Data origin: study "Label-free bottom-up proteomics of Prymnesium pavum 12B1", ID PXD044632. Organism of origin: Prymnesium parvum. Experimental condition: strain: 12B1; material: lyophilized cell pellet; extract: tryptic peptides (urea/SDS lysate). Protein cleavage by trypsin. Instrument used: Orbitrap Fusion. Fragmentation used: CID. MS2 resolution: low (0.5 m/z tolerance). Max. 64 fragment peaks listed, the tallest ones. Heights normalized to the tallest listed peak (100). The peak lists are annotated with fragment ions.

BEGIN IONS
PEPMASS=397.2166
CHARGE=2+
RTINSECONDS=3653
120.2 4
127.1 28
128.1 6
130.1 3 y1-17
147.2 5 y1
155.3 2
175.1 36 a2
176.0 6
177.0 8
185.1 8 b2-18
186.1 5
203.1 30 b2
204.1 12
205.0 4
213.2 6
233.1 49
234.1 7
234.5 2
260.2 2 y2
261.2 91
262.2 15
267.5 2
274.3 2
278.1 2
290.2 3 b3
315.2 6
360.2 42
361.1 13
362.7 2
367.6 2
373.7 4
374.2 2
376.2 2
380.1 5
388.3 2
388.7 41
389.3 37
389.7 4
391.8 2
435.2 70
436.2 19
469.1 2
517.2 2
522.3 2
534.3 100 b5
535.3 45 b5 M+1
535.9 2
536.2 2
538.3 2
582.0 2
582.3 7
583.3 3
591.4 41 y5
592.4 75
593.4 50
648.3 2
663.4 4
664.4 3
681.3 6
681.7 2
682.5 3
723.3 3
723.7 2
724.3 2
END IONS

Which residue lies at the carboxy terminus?
That is lysine (K).

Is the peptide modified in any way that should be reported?
No, there is none to report.

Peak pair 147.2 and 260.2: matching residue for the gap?
The separation is 113.0, consistent with leucine or isoleucine (L/I) at residue mass 113.1.

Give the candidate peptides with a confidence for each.
AMSMLLK
Confidence in the match: 98%

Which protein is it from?
Heat shock protein 70 (AB1Y20_014530, A0AB34IAS9), residues 118 to 124.